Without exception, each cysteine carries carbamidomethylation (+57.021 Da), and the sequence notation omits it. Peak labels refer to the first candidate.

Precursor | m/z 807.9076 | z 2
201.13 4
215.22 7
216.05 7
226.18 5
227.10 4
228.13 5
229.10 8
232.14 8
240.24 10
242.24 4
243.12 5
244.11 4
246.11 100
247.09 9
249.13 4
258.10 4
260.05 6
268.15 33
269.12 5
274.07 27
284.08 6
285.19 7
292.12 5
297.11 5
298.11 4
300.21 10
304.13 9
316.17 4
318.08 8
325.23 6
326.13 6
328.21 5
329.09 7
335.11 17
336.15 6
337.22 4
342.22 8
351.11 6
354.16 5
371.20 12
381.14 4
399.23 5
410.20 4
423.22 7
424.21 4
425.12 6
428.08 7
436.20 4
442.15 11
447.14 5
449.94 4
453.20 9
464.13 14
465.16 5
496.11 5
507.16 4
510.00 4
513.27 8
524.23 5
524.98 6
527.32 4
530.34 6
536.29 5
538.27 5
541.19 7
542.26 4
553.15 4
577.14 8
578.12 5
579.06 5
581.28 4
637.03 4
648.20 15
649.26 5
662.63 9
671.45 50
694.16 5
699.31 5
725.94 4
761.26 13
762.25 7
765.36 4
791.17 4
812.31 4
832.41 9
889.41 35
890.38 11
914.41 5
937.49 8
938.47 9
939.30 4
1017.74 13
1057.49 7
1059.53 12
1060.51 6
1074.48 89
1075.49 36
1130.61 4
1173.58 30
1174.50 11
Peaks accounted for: y2 +CR at 335.11, y3 +E at 464.13, y4 +I at 577.14, y5 +A at 648.20, y6 +L at 761.26, y7 +A at 832.41, y8 +G at 889.41, y10 +GQ at 1074.48, y11 +V at 1173.58, y13++ +PA at 671.45, b2 +CL at 274.07, b3 +P at 371.20, b4 +A at 442.15, b5 +V at 541.19, y2-NH3 at 318.08, y3-NH3 at 447.14, y10-NH3 at 1057.49, b8-H2O at 765.36, a2 at 246.11, a5 at 513.27, y3 isotope at 465.16, y5 isotope at 649.26, y6 isotope at 762.25, y8 isotope at 890.38, y10 isotope at 1075.49, y11 isotope at 1174.50
Best hit: CLPAVGQGALAIECR (near certain)
Formula: C67H115N21O21S2 | Calculated monoisotopic mass: 1613.8018 Da | Cleavages seen: 11 of 14 | Source protein: Porphobilinogen deaminase (hemC, P16616) | Residues: 192-206 | Species: Bacillus subtilis | Measured neutral mass: 1613.801 Da | Stretches of unproven order: C1-L2, G6-Q7, C14-R15

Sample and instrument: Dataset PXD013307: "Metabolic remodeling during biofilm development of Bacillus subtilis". Sample from Bacillus subtilis subsp. subtilis NCIB 3610 = ATCC 6051 = DSM 10. Conditions of this sample: strain: NCIB 3610; material: pellicle biofilm cells; time: 28 h. The sample was digested using trypsin. The peptide ions were fragmented by HCD. Fragments were measured at unit resolution, so match them within 0.5 m/z.